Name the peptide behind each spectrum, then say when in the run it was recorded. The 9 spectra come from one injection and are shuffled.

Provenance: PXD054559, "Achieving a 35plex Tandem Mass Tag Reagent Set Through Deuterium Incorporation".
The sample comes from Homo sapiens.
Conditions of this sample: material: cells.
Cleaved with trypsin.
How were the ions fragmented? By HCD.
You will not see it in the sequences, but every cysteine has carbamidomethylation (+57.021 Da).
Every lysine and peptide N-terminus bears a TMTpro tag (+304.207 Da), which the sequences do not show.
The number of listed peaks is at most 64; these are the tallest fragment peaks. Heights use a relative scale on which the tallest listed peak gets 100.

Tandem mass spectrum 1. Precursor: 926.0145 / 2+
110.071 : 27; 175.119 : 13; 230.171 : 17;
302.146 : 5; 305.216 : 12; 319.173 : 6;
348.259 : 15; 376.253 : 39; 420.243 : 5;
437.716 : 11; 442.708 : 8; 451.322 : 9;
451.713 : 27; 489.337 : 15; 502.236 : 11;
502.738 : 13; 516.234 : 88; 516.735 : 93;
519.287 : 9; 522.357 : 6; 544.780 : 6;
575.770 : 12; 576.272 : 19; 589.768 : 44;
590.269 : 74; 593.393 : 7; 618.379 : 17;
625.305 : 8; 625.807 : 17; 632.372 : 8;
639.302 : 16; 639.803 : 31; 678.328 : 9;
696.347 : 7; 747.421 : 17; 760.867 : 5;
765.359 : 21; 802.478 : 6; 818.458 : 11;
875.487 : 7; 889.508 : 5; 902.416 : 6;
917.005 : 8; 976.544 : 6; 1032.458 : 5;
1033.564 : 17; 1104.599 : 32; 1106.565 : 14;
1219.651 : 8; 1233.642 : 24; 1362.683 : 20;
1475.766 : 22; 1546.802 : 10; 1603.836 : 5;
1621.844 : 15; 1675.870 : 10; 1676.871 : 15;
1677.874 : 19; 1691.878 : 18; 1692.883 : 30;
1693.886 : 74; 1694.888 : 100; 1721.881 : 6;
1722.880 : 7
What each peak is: y1 at 175.12 | y3 at 319.17 | y5 at 519.29 | y6 at 632.37 | y8 at 802.48 | y9 at 889.51 | y10 at 976.54 | y11 at 1033.56 | y12 at 1104.60 | y13 at 1233.64 | y14 at 1362.68 | y15 at 1475.77 | b1 at 376.25 | b2 at 489.34 | b3 at 618.38 | b4 at 747.42 | b5 at 818.46 | b6 at 875.49 | b9 at 1106.57 | b10 at 1219.65 | y3-NH3 at 302.15 | a1 at 348.26 | precursor-H2O^2+ at 917.01 | intact tag at 305.22
Best candidate: ALEEAGSSGILSLSGR
Posterior probability: 99%
Close rivals: nothing close
Retention time: 62.5 min

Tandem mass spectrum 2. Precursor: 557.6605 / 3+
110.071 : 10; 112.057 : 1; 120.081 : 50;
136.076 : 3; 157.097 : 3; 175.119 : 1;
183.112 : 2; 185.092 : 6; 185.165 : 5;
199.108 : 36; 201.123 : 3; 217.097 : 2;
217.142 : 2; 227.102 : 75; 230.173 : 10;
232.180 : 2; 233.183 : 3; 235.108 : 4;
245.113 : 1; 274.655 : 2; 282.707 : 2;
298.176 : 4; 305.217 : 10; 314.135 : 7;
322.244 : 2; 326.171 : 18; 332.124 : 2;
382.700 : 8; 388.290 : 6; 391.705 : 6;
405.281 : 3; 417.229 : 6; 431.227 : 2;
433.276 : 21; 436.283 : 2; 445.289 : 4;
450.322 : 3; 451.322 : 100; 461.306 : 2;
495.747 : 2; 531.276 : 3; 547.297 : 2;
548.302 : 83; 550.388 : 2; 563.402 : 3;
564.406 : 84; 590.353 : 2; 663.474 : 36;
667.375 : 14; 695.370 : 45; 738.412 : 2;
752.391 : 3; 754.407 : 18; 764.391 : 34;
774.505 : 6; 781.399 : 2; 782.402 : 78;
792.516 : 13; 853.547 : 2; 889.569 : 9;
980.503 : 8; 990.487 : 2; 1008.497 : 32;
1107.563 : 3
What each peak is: y1 at 451.32 | y2 at 564.41 | y2^2+ at 282.71 | y3 at 663.47 | y4 at 792.52 | y5 at 889.57 | y5^2+ at 445.29 | b1 at 433.28 | b2 at 548.30 | b3 at 695.37 | b4 at 782.40 | b6 at 1008.50 | b7 at 1107.56 | y4-H2O at 774.51 | y5-H2O^2+ at 436.28 | b2-NH3 at 531.28 | b4-H2O at 764.39 | b6-H2O at 990.49 | a1 at 405.28 | a3 at 667.38 | a4 at 754.41 | a6 at 980.50 | int(SP-CO) at 157.10 | int(SP) at 185.09 | int(PE-CO) at 199.11 | int(FS-H2O) at 217.10 | int(PE) at 227.10 | int(FS) at 235.11 | int(SPE) at 314.14 | int(PEV) at 326.17 | immonium F at 120.08 | intact tag at 305.22
Best candidate: QDFSPEVLK
Posterior probability: 99%
Close rivals: nothing close
Retention time: 54.1 min

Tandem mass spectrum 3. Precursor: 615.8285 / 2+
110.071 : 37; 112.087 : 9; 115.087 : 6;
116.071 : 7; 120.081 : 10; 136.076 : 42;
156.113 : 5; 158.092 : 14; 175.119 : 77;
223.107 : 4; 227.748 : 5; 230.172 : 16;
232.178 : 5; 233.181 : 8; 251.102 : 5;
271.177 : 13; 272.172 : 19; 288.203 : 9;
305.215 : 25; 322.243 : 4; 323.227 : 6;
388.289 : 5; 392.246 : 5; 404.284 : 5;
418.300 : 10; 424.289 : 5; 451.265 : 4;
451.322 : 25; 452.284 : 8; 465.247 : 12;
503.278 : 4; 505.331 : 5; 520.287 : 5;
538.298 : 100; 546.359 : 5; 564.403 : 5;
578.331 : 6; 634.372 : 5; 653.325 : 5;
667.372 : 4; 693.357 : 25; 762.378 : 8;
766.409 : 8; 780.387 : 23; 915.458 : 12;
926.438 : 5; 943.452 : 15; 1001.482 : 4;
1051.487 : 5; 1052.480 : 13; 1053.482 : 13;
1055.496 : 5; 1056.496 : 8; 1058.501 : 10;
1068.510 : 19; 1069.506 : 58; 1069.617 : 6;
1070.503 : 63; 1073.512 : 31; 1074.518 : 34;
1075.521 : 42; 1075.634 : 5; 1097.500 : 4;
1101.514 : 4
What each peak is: y1 at 175.12 | y2 at 288.20 | y3 at 451.27 | y4 at 538.30 | y5 at 653.33 | y6 at 766.41 | b1 at 465.25 | b2 at 578.33 | b3 at 693.36 | b4 at 780.39 | b5 at 943.45 | y1-NH3 at 158.09 | y2-NH3 at 271.18 | y4-H2O at 520.29 | b4-H2O at 762.38 | a5 at 915.46 | immonium R-NH3 at 112.09 | immonium Y at 136.08 | intact tag at 305.22
Best candidate: CLDSYLR
Posterior probability: 99%
Close rivals: nothing close
Retention time: 40.7 min

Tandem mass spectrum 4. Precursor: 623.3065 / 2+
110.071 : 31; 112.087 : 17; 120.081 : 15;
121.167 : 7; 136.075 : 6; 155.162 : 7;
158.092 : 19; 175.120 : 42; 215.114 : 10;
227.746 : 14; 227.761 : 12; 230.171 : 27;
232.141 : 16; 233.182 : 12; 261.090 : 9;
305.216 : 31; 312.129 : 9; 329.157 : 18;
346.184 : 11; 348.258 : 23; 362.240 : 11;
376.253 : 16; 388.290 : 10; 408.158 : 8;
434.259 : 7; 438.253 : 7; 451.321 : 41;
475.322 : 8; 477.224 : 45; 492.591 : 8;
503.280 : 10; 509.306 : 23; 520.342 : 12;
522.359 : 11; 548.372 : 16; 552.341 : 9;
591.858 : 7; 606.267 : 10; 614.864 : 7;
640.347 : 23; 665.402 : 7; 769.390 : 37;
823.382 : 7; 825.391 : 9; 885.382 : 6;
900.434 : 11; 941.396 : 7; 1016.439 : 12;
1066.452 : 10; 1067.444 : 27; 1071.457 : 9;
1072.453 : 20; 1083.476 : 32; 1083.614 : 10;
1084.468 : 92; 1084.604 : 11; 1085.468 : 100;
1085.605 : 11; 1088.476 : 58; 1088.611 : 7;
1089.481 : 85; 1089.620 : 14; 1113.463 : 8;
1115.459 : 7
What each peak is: y1 at 175.12 | y2 at 232.14 | y3 at 346.18 | y4 at 477.22 | y5 at 606.27 | b1 at 362.24 | b2 at 509.31 | b3 at 640.35 | b4 at 769.39 | b5 at 900.43 | y1-NH3 at 158.09 | y2-NH3 at 215.11 | y3-NH3 at 329.16 | int(FME) at 408.16 | immonium R-NH3 at 112.09 | immonium F at 120.08 | intact tag at 305.22
Best candidate: GFMEMNGR
Posterior probability: 99%
Close rivals: nothing close
Retention time: 30.6 min

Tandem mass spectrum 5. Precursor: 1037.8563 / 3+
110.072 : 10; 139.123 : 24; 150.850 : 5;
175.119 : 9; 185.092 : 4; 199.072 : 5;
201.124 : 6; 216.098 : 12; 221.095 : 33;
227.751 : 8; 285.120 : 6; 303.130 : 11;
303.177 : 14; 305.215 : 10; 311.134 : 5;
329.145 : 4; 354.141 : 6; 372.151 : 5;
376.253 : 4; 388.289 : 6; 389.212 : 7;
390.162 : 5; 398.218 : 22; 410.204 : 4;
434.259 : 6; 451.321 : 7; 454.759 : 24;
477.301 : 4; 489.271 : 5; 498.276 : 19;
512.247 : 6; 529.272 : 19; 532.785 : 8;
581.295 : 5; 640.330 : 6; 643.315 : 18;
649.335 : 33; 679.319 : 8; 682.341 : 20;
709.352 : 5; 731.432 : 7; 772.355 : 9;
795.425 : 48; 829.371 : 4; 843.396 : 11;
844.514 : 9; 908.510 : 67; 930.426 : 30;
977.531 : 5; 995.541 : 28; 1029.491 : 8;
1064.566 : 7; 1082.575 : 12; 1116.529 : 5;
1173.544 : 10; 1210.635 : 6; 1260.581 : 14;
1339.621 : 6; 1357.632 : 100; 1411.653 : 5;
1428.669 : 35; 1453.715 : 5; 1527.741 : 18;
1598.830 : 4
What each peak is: y1 at 175.12 | y2 at 303.18 | y4 at 529.27 | y5 at 643.32 | y6 at 772.36 | y7 at 843.40 | y8 at 930.43 | y9 at 1029.49 | y10 at 1116.53 | y11 at 1173.54 | y12 at 1260.58 | y13 at 1357.63 | y13^2+ at 679.32 | y14 at 1428.67 | y15 at 1527.74 | b1 at 434.26 | b2 at 581.30 | b3 at 682.34 | b4 at 795.43 | b5 at 908.51 | b6 at 995.54 | b7 at 1082.58 | b8 at 1210.64 | y4-NH3 at 512.25 | y13-H2O at 1339.62 | y14-NH3 at 1411.65 | b5-CH4SO at 844.51 | b6-H2O at 977.53 | b7-H2O at 1064.57 | b11-H2O at 1453.72 | int(PS) at 185.09 | int(LS) at 201.12 | int(SQ) at 216.10 | int(SSQ-H2O) at 285.12 | int(SSQ) at 303.13 | int(PSGS) at 329.15 | int(SSQS) at 390.16 | intact tag at 305.22
Best candidate: EM(ox)TLLSSQSSSLVAPSGSVSAENPEQR
Posterior probability: 99%
Close rivals: nothing close
Retention time: 54.0 min

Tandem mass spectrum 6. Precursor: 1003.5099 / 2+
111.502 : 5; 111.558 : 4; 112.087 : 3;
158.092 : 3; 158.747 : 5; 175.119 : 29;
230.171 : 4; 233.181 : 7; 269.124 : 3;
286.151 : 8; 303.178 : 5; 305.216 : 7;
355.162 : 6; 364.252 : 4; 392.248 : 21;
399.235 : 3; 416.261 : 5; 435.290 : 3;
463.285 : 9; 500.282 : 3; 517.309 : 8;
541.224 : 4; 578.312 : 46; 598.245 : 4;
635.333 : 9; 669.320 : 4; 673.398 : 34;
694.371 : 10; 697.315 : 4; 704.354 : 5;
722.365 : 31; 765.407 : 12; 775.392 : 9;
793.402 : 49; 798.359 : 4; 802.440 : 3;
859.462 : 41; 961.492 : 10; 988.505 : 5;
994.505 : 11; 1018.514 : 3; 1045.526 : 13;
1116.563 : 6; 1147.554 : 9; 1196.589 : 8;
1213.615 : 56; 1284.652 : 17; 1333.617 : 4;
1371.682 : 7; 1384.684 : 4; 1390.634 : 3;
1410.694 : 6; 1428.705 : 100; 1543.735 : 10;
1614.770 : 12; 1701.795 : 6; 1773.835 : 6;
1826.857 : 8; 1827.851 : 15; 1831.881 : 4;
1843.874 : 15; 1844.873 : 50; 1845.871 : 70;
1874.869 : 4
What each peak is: y1 at 175.12 | y2 at 303.18 | y3 at 416.26 | y4 at 517.31 | y6 at 673.40 | y7 at 802.44 | y8 at 859.46 | y9 at 988.51 | y10 at 1045.53 | y11 at 1116.56 | y12 at 1213.62 | y13 at 1284.65 | y14 at 1371.68 | y15 at 1428.71 | y16 at 1543.74 | y17 at 1614.77 | b1 at 392.25 | b2 at 463.29 | b3 at 578.31 | b4 at 635.33 | b5 at 722.37 | b6 at 793.40 | b8 at 961.49 | b9 at 1018.51 | b10 at 1147.55 | b12 at 1333.62 | b13 at 1390.63 | y1-NH3 at 158.09 | y2-NH3 at 286.15 | y3-NH3 at 399.24 | y4-NH3 at 500.28 | y12-NH3 at 1196.59 | y15-H2O at 1410.69 | b5-H2O at 704.35 | b6-H2O at 775.39 | a1 at 364.25 | a2 at 435.29 | a5 at 694.37 | a6 at 765.41 | precursor-H2O^2+ at 994.51 | int(PAGE) at 355.16 | int(PAGEGE) at 541.22 | immonium R-NH3 at 112.09 | intact tag at 305.22
Best candidate: SADGSAPAGEGEGVTLQR
Posterior probability: 99%
Close rivals: nothing close
Retention time: 20.6 min

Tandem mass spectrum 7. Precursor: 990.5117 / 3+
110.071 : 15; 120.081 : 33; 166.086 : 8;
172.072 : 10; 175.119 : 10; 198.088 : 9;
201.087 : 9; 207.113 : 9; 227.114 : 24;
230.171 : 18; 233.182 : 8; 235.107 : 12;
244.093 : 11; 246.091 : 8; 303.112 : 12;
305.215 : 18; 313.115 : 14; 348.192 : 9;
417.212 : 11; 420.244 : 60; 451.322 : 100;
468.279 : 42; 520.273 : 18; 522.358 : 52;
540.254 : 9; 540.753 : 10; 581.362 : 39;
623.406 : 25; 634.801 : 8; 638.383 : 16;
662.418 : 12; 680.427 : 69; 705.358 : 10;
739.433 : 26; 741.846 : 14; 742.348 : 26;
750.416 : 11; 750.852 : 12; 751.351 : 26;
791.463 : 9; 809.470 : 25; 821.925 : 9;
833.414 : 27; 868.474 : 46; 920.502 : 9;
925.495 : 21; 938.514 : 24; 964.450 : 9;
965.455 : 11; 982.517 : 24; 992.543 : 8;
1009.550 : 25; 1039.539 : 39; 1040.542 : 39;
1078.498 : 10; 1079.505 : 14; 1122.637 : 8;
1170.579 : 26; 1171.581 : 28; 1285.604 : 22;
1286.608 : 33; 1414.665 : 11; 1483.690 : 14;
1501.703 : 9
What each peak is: y1 at 451.32 | y2 at 522.36 | y3 at 623.41 | y4 at 680.43 | y5 at 809.47 | y6 at 938.51 | y7 at 1009.55 | y8 at 1122.64 | b1 at 468.28 | b2 at 581.36 | b3 at 638.38 | b4 at 739.43 | b5 at 868.47 | b6 at 925.50 | b7 at 982.52 | b8 at 1039.54 | b9 at 1170.58 | b10 at 1285.60 | y4-H2O at 662.42 | y5-H2O at 791.46 | y6-H2O at 920.50 | int(GGG) at 172.07 | int(AE) at 201.09 | int(SF-CO) at 207.11 | int(SF) at 235.11 | int(DQ) at 244.09 | int(GGM) at 246.09 | int(GGGM) at 303.11 | int(ISF) at 348.19 | immonium F at 120.08 | intact tag at 305.22 | b8 iso1 at 1040.54 | b9 iso1 at 1171.58 | b10 iso1 at 1286.61
Best candidate: YIGTEGGGMDQSISFLAEEGTAK
Posterior probability: 99%
Close rivals: nothing close
Retention time: 83.4 min

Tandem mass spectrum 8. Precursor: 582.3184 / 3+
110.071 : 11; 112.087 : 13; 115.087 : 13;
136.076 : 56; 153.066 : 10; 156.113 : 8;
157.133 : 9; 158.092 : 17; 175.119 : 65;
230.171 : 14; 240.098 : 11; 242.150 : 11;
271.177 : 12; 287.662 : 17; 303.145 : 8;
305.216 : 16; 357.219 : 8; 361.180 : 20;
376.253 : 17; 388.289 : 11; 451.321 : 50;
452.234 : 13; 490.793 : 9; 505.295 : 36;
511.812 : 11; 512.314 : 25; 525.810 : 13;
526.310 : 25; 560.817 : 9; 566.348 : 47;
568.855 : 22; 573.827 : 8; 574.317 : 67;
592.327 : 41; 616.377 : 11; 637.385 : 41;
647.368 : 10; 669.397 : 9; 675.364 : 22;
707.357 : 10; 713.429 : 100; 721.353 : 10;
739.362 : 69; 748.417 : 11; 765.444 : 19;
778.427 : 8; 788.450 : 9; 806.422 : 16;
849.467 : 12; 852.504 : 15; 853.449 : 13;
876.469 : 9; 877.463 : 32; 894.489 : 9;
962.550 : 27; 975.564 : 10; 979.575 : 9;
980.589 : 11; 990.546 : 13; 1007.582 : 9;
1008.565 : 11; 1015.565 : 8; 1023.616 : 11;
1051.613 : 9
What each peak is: y1 at 451.32 | y2 at 566.35 | y3 at 637.39 | y4 at 765.44 | b1 at 376.25 | b2 at 505.30 | b3 at 592.33 | b4 at 739.36 | y4-NH3 at 748.42 | y5-NH3 at 876.47 | b3-H2O at 574.32 | b4-CH4SO at 675.36 | b4-H2O at 721.35 | b5-CH4SO at 788.45 | intact tag at 305.22
Best candidate: AESM(ox)LQQADK
Posterior probability: 99%
Close rivals: nothing close
Retention time: 20.7 min

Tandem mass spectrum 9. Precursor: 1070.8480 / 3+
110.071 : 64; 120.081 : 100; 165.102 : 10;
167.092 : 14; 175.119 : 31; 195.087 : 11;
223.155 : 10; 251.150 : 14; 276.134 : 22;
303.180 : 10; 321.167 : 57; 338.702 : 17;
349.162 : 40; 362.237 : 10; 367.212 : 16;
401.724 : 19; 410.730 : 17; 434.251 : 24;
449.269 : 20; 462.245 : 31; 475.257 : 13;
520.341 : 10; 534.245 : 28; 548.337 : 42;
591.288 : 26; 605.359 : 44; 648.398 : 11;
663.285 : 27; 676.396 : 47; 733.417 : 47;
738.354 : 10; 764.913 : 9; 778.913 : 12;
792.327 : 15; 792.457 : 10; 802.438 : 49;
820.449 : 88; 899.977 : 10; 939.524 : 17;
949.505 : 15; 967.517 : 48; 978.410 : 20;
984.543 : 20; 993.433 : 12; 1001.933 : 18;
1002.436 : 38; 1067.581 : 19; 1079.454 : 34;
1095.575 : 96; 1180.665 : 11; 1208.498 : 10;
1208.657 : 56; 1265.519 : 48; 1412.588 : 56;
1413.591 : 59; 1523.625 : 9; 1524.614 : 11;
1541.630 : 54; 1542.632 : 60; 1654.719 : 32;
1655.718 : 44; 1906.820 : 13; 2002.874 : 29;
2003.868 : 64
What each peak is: y1 at 175.12 | y2 at 303.18 | y4 at 534.25 | y5 at 663.29 | y6 at 792.33 | y7 at 978.41 | y8 at 1079.45 | y9 at 1208.50 | y10 at 1265.52 | y11 at 1412.59 | y12 at 1541.63 | y13 at 1654.72 | y17 at 2002.87 | y17^2+ at 1001.93 | b1 at 362.24 | b2 at 449.27 | b3 at 548.34 | b4 at 605.36 | b5 at 676.40 | b6 at 733.42 | b7 at 820.45 | b8 at 967.52 | b9 at 1095.58 | b10 at 1208.66 | b14^2+ at 778.91 | b16^2+ at 899.98 | y12-H2O at 1523.63 | y12-NH3 at 1524.61 | y17-NH3^2+ at 993.43 | b7-H2O at 802.44 | b8-H2O at 949.51 | a3 at 520.34 | a5 at 648.40 | a7 at 792.46 | a8 at 939.52 | a9 at 1067.58 | a10 at 1180.67 | int(GH-CO) at 167.09 | int(GH) at 195.09 | int(HL-CO) at 223.16 | int(HL) at 251.15 | int(FQ) at 276.13 | int(PGGH) at 349.16 | int(PGGHL) at 462.25 | int(PGGHLE) at 591.29 | immonium H at 110.07 | immonium F at 120.08 | y17^2+ iso1 at 1002.44 | y11 iso1 at 1413.59 | y12 iso1 at 1542.63 | y13 iso1 at 1655.72 | y17 iso1 at 2003.87
Best candidate: GSVGAGSFQLPGGHLEFGETWEECAQR
Posterior probability: 99%
Close rivals: nothing close
Retention time: 78.0 min